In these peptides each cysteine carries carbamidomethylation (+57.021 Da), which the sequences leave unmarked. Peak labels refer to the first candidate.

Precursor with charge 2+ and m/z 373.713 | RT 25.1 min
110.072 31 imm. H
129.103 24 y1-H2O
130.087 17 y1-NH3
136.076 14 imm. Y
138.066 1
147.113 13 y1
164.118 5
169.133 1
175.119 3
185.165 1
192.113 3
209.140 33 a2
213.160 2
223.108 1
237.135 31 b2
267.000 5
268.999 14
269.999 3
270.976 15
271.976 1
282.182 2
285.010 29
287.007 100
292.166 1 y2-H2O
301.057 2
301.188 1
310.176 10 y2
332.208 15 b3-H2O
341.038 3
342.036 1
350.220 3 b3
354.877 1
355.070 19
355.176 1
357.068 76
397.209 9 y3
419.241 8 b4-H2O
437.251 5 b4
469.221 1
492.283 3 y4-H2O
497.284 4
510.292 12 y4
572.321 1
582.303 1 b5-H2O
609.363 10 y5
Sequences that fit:
1. HVLSYK (99%)
Calculated mass: 745.4123 Da
Bonds covered: 5 of 5
From protein: Sodium-coupled monocarboxylate transporter 1 (SLC5A8, Q8N695)
Protein positions: 573-578

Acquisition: The sample was taken from Homo sapiens. Proteins were subjected to digestion with trypsin. Fragmentation | HCD.